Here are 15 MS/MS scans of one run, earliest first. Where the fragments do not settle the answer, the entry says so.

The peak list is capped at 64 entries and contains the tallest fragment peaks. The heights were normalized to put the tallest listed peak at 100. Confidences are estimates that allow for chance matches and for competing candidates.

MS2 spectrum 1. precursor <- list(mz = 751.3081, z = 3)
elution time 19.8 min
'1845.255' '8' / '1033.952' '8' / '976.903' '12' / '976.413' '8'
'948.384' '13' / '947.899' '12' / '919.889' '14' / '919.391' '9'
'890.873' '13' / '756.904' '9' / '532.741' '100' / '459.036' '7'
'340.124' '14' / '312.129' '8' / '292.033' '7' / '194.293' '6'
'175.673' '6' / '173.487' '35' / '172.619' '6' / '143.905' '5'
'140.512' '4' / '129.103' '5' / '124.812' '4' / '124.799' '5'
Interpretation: EGGGGGGGGGGEEEEEEEASSEKK, weak
Fragment annotation: 919.889 = y(18)²⁺ iso1, 340.124 = b(5)-H2O, 890.873 = y(17)²⁺, 947.899 = y(19)²⁺, 919.391 = y(18)²⁺, 976.413 = y(20)²⁺, 129.103 = y(1)-H2O

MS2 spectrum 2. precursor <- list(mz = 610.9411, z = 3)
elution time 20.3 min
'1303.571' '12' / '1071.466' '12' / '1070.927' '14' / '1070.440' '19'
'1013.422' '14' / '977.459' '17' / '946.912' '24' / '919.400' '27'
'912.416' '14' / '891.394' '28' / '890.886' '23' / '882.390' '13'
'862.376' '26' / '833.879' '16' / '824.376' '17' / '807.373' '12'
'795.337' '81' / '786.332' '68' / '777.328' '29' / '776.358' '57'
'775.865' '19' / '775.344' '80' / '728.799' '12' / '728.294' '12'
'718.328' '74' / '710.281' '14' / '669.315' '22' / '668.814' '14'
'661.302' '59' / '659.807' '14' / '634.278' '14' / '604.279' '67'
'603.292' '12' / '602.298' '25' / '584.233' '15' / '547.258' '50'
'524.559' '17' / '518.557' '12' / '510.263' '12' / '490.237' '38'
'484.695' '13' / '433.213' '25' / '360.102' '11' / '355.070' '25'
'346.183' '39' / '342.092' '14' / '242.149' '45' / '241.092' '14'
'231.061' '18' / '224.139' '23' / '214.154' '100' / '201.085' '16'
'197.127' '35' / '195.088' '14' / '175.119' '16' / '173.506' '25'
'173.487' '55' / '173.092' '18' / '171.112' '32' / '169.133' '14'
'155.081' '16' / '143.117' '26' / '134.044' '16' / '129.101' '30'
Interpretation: QIPGGGSGGGGSGSGGGGGGSGGGR, very strong
Molecular formula: C68H111N29O31
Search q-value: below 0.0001
Organism: Mus musculus
Fragment annotation: 214.154 = a(2), 795.337 = y(23)²⁺, 775.344 = y(11), 718.328 = y(10), 786.332 = y(23)-H2O²⁺, 604.279 = y(8), 661.302 = y(9), 547.258 = y(7), 242.149 = b(2), 346.183 = y(4), 490.237 = y(6), 919.400 = y(13), 862.376 = y(12), 433.213 = y(5), 224.139 = b(2)-H2O, 175.119 = y(1), 155.081 = internal PG, 912.416 = b(12), 807.373 = b(11)-H2O, 510.263 = b(6)

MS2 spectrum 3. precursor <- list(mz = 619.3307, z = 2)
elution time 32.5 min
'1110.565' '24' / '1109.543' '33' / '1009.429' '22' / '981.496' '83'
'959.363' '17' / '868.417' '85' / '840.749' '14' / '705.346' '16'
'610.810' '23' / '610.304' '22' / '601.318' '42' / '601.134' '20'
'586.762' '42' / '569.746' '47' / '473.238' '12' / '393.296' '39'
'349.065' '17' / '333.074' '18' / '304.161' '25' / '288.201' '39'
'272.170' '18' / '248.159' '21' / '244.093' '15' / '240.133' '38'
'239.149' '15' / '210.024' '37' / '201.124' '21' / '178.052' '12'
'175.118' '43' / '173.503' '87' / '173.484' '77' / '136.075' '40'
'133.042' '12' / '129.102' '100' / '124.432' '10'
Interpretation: KQIYSVDQTR, very strong
Molecular formula: C53H88N16O18
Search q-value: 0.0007
Organism: Mus musculus
Fragment annotation: 868.417 = y(7), 981.496 = y(8), 175.118 = y(1), 136.075 = immonium Y, 240.133 = b(2)-NH3, 1109.543 = y(9), 610.810 = precursor-NH3²⁺, 705.346 = y(6), 239.149 = b(2)-H2O, 473.238 = b(8)-NH3²⁺

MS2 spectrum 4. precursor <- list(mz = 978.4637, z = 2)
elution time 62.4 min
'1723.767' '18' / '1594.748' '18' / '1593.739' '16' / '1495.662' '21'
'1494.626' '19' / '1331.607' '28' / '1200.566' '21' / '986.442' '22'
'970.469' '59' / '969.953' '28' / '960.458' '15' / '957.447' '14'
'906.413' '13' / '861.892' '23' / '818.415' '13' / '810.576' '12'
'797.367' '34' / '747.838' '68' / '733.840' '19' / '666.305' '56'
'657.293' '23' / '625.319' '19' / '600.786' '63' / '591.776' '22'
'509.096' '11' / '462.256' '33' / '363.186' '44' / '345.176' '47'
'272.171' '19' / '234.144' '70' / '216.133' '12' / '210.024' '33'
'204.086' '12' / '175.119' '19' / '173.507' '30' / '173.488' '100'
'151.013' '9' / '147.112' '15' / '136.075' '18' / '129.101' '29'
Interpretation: AVIHYRDDETMYVESK, strong
Molecular formula: C85H130N22O29S
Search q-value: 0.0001
Organism: Mus musculus
Fragment annotation: 234.144 = y(2), 747.838 = b(12)²⁺, 600.786 = b(10)²⁺, 970.469 = b(8), 666.305 = b(11)²⁺, 345.176 = y(3)-H2O, 363.186 = y(3), 797.367 = b(13)²⁺, 462.256 = y(4), 129.101 = y(1)-H2O, 1331.607 = b(11), 969.953 = precursor-NH3²⁺, 861.892 = b(14)²⁺, 657.293 = b(11)-H2O²⁺, 986.442 = y(8), 591.776 = b(10)-H2O²⁺, 1200.566 = b(10), 625.319 = y(5), 136.075 = immonium Y, 1594.748 = b(13) iso1, 1593.739 = b(13), 147.112 = y(1), 216.133 = y(2)-H2O

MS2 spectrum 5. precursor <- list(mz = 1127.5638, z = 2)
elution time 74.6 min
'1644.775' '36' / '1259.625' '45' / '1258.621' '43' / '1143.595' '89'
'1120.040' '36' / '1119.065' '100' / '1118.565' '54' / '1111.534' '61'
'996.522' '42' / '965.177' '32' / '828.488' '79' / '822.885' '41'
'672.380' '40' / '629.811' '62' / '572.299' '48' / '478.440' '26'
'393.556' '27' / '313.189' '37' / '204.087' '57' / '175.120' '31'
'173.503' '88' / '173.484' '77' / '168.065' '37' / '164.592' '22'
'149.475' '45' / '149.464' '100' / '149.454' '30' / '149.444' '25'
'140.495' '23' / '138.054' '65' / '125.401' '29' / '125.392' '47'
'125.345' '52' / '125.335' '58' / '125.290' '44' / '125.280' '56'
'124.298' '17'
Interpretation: IQALQQQADDAEDRAQGLQR, strong
Molecular formula: C91H152N32O35
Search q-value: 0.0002
Organism: Mus musculus
Fragment annotation: 1119.065 = precursor-NH3²⁺, 1143.595 = y(10), 828.488 = y(7), 629.811 = y(11)²⁺, 1111.534 = b(10), 1118.565 = precursor-H2O²⁺, 572.299 = y(10)²⁺, 1259.625 = y(11) iso1, 1258.621 = y(11), 996.522 = b(9), 672.380 = y(6), 313.189 = b(3), 175.120 = y(1)

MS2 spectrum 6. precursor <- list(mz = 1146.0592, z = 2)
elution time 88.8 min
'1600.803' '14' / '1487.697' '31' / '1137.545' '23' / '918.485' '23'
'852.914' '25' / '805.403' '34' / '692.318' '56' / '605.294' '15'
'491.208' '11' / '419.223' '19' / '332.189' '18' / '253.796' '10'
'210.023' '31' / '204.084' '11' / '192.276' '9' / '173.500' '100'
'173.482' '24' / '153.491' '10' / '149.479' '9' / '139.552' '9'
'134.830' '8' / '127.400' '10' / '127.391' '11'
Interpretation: NMIIDRENQC(cam)VIISGESGAGK, strong
Molecular formula: C93H159N29O34S2
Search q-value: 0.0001
Organism: Mus musculus
Fragment annotation: 692.318 = y(8), 805.403 = y(9), 852.914 = y(16)²⁺, 1137.545 = precursor-NH3²⁺, 918.485 = y(10), 419.223 = y(5), 332.189 = y(4)

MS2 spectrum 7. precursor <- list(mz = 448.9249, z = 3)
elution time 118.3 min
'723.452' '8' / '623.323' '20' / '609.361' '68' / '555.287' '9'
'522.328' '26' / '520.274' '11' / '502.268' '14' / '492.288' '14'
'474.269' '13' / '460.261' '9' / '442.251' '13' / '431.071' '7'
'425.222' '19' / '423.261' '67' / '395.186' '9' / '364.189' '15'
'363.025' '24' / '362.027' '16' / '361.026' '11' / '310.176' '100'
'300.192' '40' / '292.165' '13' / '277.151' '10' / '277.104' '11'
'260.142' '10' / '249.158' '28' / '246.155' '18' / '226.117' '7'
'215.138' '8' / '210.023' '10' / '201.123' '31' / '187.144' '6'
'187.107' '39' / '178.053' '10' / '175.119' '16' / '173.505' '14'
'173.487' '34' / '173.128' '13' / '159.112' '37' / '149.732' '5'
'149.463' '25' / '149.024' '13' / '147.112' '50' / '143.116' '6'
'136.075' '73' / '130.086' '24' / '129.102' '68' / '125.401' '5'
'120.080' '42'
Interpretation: MKLYSLSVLYK, very strong
Molecular formula: C64H105N13O16S
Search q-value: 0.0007
Organism: Mus musculus
Fragment annotation: 310.176 = y(2), 136.075 = immonium Y, 129.102 = y(1)-H2O, 609.361 = y(5), 423.261 = y(3), 147.112 = y(1), 300.192 = internal LSV, 522.328 = y(4), 130.086 = y(1)-NH3, 623.323 = b(5), 364.189 = internal LYS, 292.165 = y(2)-H2O, 260.142 = b(2)

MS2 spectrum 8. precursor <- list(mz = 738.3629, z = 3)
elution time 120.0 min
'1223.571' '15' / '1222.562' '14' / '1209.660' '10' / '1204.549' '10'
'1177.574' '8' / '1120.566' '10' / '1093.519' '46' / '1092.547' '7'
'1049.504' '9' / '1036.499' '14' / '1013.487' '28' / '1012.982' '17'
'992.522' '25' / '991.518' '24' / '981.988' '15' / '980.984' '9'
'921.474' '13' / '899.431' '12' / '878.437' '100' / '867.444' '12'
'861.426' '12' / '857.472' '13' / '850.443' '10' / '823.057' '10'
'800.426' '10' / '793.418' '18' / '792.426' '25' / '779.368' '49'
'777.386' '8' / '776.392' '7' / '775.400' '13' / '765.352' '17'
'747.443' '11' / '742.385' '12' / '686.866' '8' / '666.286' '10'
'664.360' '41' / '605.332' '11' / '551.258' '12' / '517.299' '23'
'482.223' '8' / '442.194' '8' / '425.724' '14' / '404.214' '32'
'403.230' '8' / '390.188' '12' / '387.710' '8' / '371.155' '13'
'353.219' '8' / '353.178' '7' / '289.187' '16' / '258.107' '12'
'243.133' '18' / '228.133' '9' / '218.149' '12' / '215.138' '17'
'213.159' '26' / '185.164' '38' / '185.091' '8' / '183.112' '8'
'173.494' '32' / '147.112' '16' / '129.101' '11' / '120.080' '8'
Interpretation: LGEHNIDVLEGGEQFIDAEK, strong
Molecular formula: C96H149N25O35
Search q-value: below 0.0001
Fragment annotation: 878.437 = b(8), 779.368 = b(7), 1093.519 = y(10), 1013.487 = y(18)-NH3²⁺, 992.522 = b(9) iso1, 991.518 = b(9), 1012.982 = y(18)-H2O²⁺, 147.112 = y(1), 1223.571 = y(11) iso1, 1036.499 = y(9), 1222.562 = y(11), 425.724 = y(7)²⁺, 390.188 = b(7)²⁺, 551.258 = b(5), 129.101 = y(1)-H2O, 850.443 = a(8), 1204.549 = y(11)-H2O, 1120.566 = b(10), 1177.574 = b(11), 120.080 = immonium F, 353.178 = y(6)-NH3²⁺

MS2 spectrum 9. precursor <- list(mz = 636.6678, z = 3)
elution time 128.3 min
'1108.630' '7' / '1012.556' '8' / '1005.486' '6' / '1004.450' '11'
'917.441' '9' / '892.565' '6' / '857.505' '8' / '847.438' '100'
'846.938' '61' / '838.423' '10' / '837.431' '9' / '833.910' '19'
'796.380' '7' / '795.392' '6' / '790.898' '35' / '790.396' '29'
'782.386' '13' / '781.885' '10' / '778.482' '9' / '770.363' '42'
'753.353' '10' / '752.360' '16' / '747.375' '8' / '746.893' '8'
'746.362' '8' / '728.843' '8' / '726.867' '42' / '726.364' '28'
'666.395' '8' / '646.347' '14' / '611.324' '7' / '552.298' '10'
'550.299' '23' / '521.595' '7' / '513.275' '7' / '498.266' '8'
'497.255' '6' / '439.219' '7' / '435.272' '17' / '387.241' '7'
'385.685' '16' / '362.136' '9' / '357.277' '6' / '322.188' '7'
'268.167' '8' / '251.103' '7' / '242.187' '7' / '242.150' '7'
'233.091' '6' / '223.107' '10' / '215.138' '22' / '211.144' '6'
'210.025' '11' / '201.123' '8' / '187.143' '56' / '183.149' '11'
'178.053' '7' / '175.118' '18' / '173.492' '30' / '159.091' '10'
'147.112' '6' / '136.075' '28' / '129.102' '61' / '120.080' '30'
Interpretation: KLPLGFTFSFPC(cam)HQTK, strong
Molecular formula: C90H134N22O22S
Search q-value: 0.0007
Organism: Mus musculus
Fragment annotation: 129.102 = y(1)-H2O, 770.363 = y(6), 120.080 = immonium F, 833.910 = y(14)²⁺, 385.685 = y(6)²⁺, 752.360 = y(6)-H2O, 1004.450 = y(8), 917.441 = y(7), 728.843 = y(12)²⁺, 242.187 = b(2), 513.275 = y(4), 147.112 = y(1)

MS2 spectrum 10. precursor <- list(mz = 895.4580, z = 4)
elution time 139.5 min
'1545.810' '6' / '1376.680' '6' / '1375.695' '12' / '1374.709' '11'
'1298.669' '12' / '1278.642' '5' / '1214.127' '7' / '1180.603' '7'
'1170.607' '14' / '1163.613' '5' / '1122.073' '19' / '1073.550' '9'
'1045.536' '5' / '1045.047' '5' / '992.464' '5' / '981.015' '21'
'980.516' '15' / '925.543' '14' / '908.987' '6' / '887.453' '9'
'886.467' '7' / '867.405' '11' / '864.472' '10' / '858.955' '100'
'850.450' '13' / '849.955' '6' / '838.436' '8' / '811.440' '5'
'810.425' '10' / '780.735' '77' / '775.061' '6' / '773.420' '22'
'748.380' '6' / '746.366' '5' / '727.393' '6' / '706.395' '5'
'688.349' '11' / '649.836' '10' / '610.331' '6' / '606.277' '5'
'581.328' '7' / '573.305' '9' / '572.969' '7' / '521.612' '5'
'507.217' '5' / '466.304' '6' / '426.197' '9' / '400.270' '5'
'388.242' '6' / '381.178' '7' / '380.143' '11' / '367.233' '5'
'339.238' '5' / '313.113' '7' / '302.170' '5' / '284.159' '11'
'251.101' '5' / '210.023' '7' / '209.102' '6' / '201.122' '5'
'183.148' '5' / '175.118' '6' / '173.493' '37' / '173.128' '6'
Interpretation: SLDGAPIGVVDQSPPGEGSVPGPGVISYTTIQDGRR, strong
Molecular formula: C154H248N44O54
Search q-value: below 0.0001
Organism: Mus musculus
Fragment annotation: 858.955 = y(16)²⁺, 780.735 = y(23)³⁺, 773.420 = y(14)-NH3²⁺, 981.015 = y(19)²⁺ iso1, 1122.073 = y(22)²⁺, 980.516 = y(19)²⁺, 1170.607 = y(23)²⁺, 850.450 = y(16)-NH3²⁺, 284.159 = internal SVP, 810.425 = b(9), 426.197 = b(5)-H2O, 573.305 = y(16)³⁺ iso1, 1073.550 = y(21)²⁺, 381.178 = internal PPGE, 572.969 = y(16)³⁺, 581.328 = internal PIGVVD, 1214.127 = y(24)²⁺, 466.304 = internal PIGVV, 748.380 = y(22)³⁺, 388.242 = y(3), 1545.810 = y(14)-NH3, 173.128 = a(2), 1376.680 = y(27)-NH3²⁺, 849.955 = y(16)-H2O²⁺, 175.118 = y(1), 727.393 = y(6)-NH3, 367.233 = internal PIGV, 251.101 = internal SY, 1045.047 = y(20)²⁺, 521.612 = y(14)³⁺, 201.122 = b(2)

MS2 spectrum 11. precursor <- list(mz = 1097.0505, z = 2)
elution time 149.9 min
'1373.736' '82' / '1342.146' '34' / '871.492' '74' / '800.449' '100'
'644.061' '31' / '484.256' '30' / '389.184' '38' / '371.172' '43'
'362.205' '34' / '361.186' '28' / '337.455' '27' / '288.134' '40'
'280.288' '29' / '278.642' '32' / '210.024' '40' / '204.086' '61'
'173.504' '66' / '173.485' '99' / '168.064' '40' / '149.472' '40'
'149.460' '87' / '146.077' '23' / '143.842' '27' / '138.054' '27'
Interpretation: TWTLC(cam)GTPEYLAPEVIQSK, strong
Molecular formula: C99H153N23O31S
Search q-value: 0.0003
Organism: Mus musculus
Fragment annotation: 800.449 = y(7), 1373.736 = y(12), 871.492 = y(8), 371.172 = b(3)-H2O, 288.134 = b(2), 389.184 = b(3), 362.205 = y(3), 484.256 = b(4)-H2O, 361.186 = a(3)

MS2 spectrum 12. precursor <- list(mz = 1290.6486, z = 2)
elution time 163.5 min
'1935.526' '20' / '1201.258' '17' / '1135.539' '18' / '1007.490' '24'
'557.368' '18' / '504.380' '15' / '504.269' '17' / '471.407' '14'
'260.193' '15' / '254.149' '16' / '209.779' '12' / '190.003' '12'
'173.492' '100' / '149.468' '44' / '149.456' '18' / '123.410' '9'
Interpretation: ASLLTQQDYVNLVQC(cam)ETLEDLK, weak
Fragment annotation: 1007.490 = y(8), 1135.539 = y(9), 504.269 = y(4), 254.149 = b(3)-H2O, 260.193 = y(2)

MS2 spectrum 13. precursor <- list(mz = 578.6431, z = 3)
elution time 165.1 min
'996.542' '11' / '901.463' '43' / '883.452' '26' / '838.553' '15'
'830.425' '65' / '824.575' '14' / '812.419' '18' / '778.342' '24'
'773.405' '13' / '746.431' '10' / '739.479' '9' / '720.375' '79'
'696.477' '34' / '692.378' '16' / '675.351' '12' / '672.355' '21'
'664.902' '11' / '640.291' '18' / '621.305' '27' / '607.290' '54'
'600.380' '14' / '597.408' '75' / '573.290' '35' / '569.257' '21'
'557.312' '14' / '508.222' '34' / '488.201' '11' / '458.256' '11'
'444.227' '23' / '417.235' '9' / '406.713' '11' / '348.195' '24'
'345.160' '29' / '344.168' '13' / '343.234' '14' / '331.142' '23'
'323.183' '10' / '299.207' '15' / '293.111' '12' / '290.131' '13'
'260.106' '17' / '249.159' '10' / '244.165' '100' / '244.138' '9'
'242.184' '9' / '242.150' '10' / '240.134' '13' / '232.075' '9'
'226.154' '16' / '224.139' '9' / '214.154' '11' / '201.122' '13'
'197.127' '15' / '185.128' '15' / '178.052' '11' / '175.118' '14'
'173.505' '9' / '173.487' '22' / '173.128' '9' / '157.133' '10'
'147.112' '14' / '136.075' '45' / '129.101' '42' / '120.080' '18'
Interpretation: VC(cam)ALYILAGTVDDVPK, very strong
Molecular formula: C78H128N18O24S
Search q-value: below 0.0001
Organism: Mus musculus
Fragment annotation: 244.165 = y(2), 720.375 = b(6), 830.425 = y(8), 607.290 = b(5), 136.075 = immonium Y, 901.463 = y(9), 129.101 = y(1)-H2O, 573.290 = y(5), 508.222 = internal C(cam)ALY, 345.160 = internal C(cam)AL, 883.452 = y(9)-H2O, 444.227 = b(4), 331.142 = b(3), 672.355 = y(6), 812.419 = y(8)-H2O, 260.106 = b(2), 226.154 = y(2)-H2O, 692.378 = a(6), 197.127 = internal VP, 185.128 = internal AL, 147.112 = y(1), 343.234 = y(3), 773.405 = y(7), 201.122 = internal TV, 458.256 = y(4), 406.713 = y(8)-H2O²⁺, 996.542 = y(10)-H2O, 157.133 = internal AL-CO, 242.150 = internal LAG, 173.128 = internal TV-CO, 232.075 = internal C(cam)A

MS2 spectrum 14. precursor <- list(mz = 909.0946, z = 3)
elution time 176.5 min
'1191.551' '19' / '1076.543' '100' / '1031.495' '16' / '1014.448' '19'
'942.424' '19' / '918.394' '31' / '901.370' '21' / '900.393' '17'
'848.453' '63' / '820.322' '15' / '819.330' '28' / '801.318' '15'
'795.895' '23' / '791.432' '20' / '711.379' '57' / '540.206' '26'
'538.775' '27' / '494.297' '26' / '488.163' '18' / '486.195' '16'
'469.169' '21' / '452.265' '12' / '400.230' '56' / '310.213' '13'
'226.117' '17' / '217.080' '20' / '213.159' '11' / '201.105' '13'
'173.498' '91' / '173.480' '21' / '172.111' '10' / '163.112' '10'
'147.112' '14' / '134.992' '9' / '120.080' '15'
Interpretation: QNQDAFDVIITDSSDPMGPAESLFK, strong
Molecular formula: C118H181N29O43S
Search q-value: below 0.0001
Organism: Mus musculus
Fragment annotation: 1076.543 = y(10), 848.453 = y(8), 918.394 = b(8), 819.330 = b(7), 538.775 = y(10)²⁺, 540.206 = b(5)-NH3, 494.297 = y(4), 469.169 = b(4)-NH3, 901.370 = b(8)-NH3, 217.080 = internal TD, 791.432 = y(7), 1014.448 = b(9)-NH3, 1191.551 = y(11), 226.117 = internal GPA, 900.393 = b(8)-H2O, 1031.495 = b(9), 486.195 = b(4), 801.318 = b(7)-H2O, 120.080 = immonium F, 147.112 = y(1), 213.159 = internal VI

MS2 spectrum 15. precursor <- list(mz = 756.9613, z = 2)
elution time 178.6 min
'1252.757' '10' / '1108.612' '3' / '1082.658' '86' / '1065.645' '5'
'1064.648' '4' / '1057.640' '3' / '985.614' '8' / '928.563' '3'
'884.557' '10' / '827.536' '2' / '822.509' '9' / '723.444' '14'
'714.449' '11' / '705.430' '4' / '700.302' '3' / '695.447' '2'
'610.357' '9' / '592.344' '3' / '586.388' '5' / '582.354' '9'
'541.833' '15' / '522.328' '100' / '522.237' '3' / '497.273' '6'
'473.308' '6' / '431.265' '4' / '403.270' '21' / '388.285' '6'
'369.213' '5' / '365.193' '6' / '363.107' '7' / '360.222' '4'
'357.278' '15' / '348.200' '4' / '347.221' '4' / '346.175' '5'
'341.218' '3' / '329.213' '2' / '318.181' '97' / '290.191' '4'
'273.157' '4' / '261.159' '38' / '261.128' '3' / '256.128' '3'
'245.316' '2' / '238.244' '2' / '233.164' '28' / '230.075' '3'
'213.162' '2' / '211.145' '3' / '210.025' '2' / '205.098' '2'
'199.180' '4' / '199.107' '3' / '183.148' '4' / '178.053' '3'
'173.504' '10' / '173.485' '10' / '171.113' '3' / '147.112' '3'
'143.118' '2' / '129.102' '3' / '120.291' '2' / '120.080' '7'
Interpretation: IFGLPTGLGALLVNK, very strong
Molecular formula: C72H121N17O18
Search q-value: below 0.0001
Organism: Mus musculus
Fragment annotation: 318.181 = b(3), 1082.658 = y(11), 261.159 = b(2), 233.164 = a(2), 403.270 = a(4), 541.833 = y(11)²⁺, 714.449 = y(7), 1252.757 = b(13), 884.557 = y(9), 985.614 = y(10), 120.080 = immonium F, 497.273 = internal PTGLGA, 473.308 = y(4), 1065.645 = y(11)-NH3, 586.388 = y(5), 369.213 = internal GLPT, 360.222 = y(3), 1064.648 = y(11)-H2O, 183.148 = internal LP-CO, 290.191 = a(3), 431.265 = b(4), 199.107 = internal PT, 211.145 = internal LP, 129.102 = y(1)-H2O, 256.128 = internal PTG, 171.113 = internal GL, 147.112 = y(1), 205.098 = internal FG, 827.536 = y(8), 143.118 = internal GL-CO

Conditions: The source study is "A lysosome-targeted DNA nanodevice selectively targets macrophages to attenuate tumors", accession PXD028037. organism=Mus musculus. The protease here was trypsin. How were the spectra acquired? On Orbitrap Fusion Lumos, using HCD.